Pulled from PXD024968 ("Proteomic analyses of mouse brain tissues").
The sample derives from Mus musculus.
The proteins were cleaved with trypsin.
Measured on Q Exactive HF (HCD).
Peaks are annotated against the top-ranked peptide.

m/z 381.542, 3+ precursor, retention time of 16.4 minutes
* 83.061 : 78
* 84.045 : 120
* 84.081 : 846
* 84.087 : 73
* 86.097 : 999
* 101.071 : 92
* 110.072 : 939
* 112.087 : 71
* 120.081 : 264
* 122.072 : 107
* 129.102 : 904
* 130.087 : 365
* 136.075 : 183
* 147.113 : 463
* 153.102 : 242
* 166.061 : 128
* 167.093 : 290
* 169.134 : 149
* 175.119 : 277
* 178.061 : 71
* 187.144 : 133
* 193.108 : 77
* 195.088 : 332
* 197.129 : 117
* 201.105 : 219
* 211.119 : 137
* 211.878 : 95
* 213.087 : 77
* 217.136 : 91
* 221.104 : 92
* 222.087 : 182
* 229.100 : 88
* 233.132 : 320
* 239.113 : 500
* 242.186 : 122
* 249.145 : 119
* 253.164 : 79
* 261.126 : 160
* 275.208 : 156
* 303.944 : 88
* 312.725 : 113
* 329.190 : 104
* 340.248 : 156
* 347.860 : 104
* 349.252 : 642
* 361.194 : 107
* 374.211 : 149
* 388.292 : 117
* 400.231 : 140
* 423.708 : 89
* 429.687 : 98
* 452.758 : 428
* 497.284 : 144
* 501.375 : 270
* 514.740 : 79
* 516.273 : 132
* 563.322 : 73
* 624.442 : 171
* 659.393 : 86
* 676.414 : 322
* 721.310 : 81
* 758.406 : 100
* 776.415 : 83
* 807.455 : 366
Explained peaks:
86.097	imm. L/I
110.072	imm. H
129.102	y1-H2O
84.081	imm. K-NH3
239.113	b2
147.113	y1
452.758	y7²⁺
807.455	y6
130.087	y1-NH3
676.414	y5
136.075	imm. Y
211.119	a2
347.860	y8³⁺
758.406	internal PMLRPY
221.104	b2-H2O
659.393	y5-NH3
112.087	imm. R-NH3
Sequence: THPMLRPYK [99%]
Calculated mass: 1141.6066 Da; Share of listed intensity explained: 49%; Bonds covered: 5 of 8; Protein's organism: Mus musculus; Measured neutral mass: 1141.604 Da; Residues whose order the peaks leave open: L5-Y8